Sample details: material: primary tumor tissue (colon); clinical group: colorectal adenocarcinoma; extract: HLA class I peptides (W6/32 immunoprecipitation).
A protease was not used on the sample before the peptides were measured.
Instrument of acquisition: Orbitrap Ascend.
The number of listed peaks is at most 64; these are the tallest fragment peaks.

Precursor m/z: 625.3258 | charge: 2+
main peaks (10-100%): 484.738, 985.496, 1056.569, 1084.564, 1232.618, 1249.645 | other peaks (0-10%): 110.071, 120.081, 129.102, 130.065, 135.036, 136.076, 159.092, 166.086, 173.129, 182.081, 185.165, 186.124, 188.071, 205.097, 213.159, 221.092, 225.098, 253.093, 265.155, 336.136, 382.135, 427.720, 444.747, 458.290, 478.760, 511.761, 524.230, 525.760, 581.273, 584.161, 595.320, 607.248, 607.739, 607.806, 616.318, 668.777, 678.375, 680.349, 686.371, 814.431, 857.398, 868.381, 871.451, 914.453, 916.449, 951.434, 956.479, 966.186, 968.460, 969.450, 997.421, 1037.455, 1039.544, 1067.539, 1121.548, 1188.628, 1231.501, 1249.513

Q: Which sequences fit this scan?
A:
1. KSRWQQGNVF (0.99)

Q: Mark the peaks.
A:
  120.08 Imm-F
  159.09 Imm-W
  166.09 y1
  265.16 y2
  427.72 b7-NH3^2+
  484.74 b8-NH3^2+
  616.32 precursor-H2O^2+
  686.37 b5
  814.43 b6
  871.45 b7
  968.46 b8-NH3
  985.50 b8
  1056.57 a9
  1067.54 b9-NH3
  1084.56 b9
  1121.55 y9
  1249.65 precursor

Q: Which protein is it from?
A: Immunoglobulin gamma-1 heavy chain (P0DOX5), residues 416 to 425; number of other genes with the same peptide: 2.

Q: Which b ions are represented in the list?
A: b5, b6, b7, b8 and b9.

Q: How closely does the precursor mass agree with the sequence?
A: The theoretical value, m/z 625.3255, yields a relative error of +0.6 ppm.

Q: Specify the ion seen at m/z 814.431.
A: m/z 814.431 is due to b6, that is, the first 6 residues (KSRWQQ), charge 1+.